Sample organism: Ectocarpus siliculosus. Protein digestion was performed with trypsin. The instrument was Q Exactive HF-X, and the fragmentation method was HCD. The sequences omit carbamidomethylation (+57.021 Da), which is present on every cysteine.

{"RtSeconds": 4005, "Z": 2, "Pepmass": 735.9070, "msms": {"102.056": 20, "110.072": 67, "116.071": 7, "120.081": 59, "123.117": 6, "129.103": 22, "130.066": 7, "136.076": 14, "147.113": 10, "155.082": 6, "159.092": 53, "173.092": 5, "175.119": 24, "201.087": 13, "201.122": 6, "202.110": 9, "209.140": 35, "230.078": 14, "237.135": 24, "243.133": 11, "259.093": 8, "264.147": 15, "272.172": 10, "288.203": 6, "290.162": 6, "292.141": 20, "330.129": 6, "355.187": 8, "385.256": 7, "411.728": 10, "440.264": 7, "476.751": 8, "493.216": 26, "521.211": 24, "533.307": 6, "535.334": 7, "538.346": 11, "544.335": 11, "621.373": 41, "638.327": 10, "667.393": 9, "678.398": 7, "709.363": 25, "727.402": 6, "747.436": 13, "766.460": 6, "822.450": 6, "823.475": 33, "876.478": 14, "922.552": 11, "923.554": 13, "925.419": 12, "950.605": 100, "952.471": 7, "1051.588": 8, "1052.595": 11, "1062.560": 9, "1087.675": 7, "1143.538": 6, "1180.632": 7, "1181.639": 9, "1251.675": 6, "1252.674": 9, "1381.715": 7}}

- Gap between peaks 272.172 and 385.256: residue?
  Observed 113.084, residue mass 113.084, matched to leucine or isoleucine (L/I).

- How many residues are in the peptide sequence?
  13 residues long.

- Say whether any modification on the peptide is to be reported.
  No, there is none to report.

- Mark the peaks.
  175.119 is y(1) +R | 272.172 is y(2) +P | 385.256 is y(3) +L | 950.605 is y(8) | 544.335 is y(9)(2+) +H | 621.373 is y(11)(2+) +PG | 678.398 is y(12)(2+) +N | 230.078 is b(2) +DN | 521.211 is b(5) +PGH | 535.334 is y(9)-18(2+) | 1181.639 is b(11)-18 | 493.216 is a(5) | 727.402 is prec-17(2+) | 292.141 is PGH internal | 102.056 is E immonium | 110.072 is H immonium

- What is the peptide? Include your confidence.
  DNPGHPLELILPR
Probability correct: 0.99
Probable second peptide in the scan: HVASSVGALEAEEVGVEHLLR (3+, m/z 734.72): 237.135 is b(2) | 288.203 is y(2) | 538.346 is y(4) | 638.327 is b(7) | 667.393 is y(5) | 709.363 is b(8) | 766.460 is y(6) | 822.450 is b(9) | 823.475 is y(7) | 922.552 is y(8) | 1051.588 is y(9) | 1180.632 is y(10) | 1251.675 is y(11)